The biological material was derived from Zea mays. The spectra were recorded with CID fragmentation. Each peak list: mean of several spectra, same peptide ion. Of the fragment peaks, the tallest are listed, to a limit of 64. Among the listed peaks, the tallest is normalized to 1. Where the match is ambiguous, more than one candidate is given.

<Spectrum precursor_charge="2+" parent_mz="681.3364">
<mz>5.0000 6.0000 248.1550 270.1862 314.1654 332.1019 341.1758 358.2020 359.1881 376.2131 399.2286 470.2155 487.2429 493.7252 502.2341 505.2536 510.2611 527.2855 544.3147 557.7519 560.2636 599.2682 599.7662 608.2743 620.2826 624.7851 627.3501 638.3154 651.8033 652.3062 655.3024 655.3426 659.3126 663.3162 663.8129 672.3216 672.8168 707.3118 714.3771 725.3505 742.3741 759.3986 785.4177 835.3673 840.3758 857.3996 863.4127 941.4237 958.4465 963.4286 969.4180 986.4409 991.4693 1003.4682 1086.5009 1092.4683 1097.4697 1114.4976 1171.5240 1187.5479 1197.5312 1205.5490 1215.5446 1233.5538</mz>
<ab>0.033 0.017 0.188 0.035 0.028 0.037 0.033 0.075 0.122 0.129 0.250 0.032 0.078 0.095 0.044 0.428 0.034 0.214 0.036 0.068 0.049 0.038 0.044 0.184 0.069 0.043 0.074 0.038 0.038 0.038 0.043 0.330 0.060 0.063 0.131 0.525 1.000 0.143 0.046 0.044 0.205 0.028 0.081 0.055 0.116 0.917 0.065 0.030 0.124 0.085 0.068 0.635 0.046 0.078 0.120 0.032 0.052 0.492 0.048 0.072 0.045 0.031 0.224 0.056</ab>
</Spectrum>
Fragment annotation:
- 248.16: y2 +TK
- 376.21: y3 +Q
- 505.25: y4 +E
- 620.28: y5 +D
- 707.31: y6 +S
- 835.37: y7 +Q
- 963.43: y8 +Q
- 1092.47: y9 +E
- 1205.55: y10 +I
- 270.19: b2 +RI
- 399.23: b3 +E
- 527.29: b4 +Q
- 655.34: b5 +Q
- 742.37: b6 +S
- 857.40: b7 +D
- 986.44: b8 +E
- 493.73: b8++
- 1114.50: b9 +Q
- 557.75: b9++
- 1215.54: b10 +T
- 608.27: b10++
- 358.20: y3-H2O
- 359.19: y3-NH3
- 487.24: y4-H2O
- 1187.55: y10-H2O
- 510.26: b4-NH3
- 638.32: b5-NH3
- 725.35: b6-NH3
- 840.38: b7-NH3
- 969.42: b8-NH3
- 1097.47: b9-NH3
- 1197.53: b10-H2O
- 599.27: b10-H2O++
- 599.77: b10-NH3++
- 627.35: a5
- 714.38: a6
- 958.45: a8
- 1086.50: a9
- 672.32: p-H2O++
- 672.82: p-NH3++
- 332.10: internal SDE
Leading candidate: RIEQQSDEQTK (99%)
Molecular formula: C54H92N18O23
From protein: Polyamine oxidase 1 (MPAO1, O64411)
Location: 384-394
Organism: Zea mays
Order taken from the database: none